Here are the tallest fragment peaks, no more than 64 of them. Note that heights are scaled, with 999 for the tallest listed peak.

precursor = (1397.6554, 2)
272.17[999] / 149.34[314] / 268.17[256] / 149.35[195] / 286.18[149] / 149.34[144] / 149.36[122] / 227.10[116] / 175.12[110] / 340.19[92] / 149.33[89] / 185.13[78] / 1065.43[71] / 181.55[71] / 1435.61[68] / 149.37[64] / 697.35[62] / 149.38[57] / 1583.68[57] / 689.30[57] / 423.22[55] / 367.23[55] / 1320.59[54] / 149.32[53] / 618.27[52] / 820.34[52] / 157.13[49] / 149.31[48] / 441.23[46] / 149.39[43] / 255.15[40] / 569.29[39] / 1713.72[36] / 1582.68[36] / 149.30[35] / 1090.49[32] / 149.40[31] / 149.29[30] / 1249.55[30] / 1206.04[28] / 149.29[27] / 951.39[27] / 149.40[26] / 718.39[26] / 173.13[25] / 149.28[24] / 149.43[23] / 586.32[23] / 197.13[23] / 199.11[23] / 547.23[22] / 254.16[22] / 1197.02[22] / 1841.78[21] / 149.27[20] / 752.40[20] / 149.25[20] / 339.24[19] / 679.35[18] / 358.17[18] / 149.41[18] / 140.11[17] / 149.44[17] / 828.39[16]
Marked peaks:
y1: 175.12
y2: 272.17
y4: 547.23
y5: 618.27
y6: 689.30
y7: 820.34
y8: 951.39
y9: 1065.43
y10: 1249.55
y11: 1320.59
y12: 1435.61
y13: 1582.68
y14: 1713.72
y15: 1841.78
b2: 185.13
b3: 286.18
y2-H2O: 254.16
y2-NH3: 255.15
y20-NH3^2+: 1197.02
b3-H2O: 268.17
b4-H2O: 367.23
a2: 157.13
int VP: 197.13
int PE-CO: 199.11
int PE: 227.10
int PEL: 340.19
int TQQ: 358.17
int PELT: 441.23
int PELTQ: 569.29
int PELTQQ: 697.35
y13 13C: 1583.68
Proposed sequence: ALTVPELTQQMFDAK[+56.0262]NMMAAC[+57.0215]DPR (fairly high, 90%)
Error: +0.2 ppm; Explained intensity: 61%; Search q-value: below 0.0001; Measured neutral mass: 2793.296 Da; Order not fixed by the main ion series: A1-L2, V4-Q9, C21-D22

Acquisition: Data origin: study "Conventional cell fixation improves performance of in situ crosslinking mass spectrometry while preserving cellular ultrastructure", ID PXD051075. The study covers Escherichia coli and Homo sapiens. Sample conditions: strain: A549; material: cells; treatment: 4% formaldehyde fixation; dose: 1 mM labeling reagent; time: 30 min labeling; medium: Ham's F-12K with 10% FBS. The sample was digested using trypsin. Fragment spectra were generated by HCD and measured on Orbitrap Eclipse.